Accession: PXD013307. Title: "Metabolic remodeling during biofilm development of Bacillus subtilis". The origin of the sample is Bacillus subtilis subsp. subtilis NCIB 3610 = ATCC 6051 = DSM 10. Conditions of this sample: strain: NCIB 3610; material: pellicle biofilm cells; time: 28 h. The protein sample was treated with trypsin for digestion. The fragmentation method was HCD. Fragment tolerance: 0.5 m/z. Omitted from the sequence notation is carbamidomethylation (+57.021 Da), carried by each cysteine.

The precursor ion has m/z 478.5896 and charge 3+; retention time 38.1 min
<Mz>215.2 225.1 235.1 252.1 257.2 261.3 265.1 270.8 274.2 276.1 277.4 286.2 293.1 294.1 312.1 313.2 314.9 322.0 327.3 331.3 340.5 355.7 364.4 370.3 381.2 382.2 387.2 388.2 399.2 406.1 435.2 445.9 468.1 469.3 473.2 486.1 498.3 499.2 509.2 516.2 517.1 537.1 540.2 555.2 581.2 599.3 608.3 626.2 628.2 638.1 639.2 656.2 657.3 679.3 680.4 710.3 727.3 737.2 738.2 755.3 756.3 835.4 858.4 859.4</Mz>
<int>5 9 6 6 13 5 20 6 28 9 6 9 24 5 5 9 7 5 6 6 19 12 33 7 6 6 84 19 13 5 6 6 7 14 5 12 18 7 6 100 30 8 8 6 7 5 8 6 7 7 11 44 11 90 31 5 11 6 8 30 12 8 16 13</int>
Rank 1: FNHSLGVYEIVR
Probability correct: 99%
Modified residues: none | Formula: C66H100N18O18 | Calculated mass: 1432.7463 Da | Precursor error: +0.5 ppm | Share of listed intensity explained: 59% | Backbone bonds with an ion: 8 of 11 | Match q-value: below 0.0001 | Protein: Uncharacterized protein YwfO (ywfO, P39651) | Position in protein: 62-73 | Species: Bacillus subtilis | Order not fixed by the main ion series: F1-H3, V11-R12
Assigned peaks:
* 516.2 = y4
* 679.3 = y5
* 387.2 = y3
* 656.2 = b6
* 680.4 = y5 13C
* 755.3 = b7
* 517.1 = y4 13C
* 274.2 = y2
* 388.2 = y3 13C
* 498.3 = y4-H2O
* 399.2 = b3
* 257.2 = y2-NH3
* 756.3 = b7 13C
* 486.1 = b4
* 639.2 = b6-NH3
* 657.3 = b6 13C
* 835.4 = y7
* 468.1 = b4-H2O
* 599.3 = b5